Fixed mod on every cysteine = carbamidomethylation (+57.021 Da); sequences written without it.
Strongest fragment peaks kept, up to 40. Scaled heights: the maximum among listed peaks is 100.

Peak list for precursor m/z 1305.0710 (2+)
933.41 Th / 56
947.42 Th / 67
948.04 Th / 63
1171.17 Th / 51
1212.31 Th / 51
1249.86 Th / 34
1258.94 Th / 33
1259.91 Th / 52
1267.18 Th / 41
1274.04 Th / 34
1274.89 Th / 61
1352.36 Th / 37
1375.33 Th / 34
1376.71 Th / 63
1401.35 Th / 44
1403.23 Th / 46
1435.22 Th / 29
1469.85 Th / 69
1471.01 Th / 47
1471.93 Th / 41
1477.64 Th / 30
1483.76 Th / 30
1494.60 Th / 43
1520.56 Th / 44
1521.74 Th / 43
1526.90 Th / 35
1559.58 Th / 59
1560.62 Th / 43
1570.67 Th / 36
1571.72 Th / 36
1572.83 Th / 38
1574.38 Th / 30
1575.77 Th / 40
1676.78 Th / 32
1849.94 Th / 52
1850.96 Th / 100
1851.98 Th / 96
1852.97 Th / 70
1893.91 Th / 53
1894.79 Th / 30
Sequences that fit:
- ADVTLTDPLEAFCKDAPDADECR (0.60)
- something unlisted (0.40)
Identified fragments:
933.41,y(8)
947.42,y(16)^2
1212.31,y(21)^2
1483.76,y(12)
1676.78,b(15)
1893.91,y(16)
1894.79,y(16)+i

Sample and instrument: The material is from Chlamydomonas reinhardtii. Sample conditions: run type: fraction series; strain: UTEX 2337 (cell wall-less); material: whole cells; extract: nuclear extract (CelLytic PN kit); method: size exclusion fractionation (BioSep-SEC-s4000), Orbitrap Fusion; fraction: 34. Protein cleavage by trypsin. Fragments were measured at unit resolution, so match them within 0.5 m/z.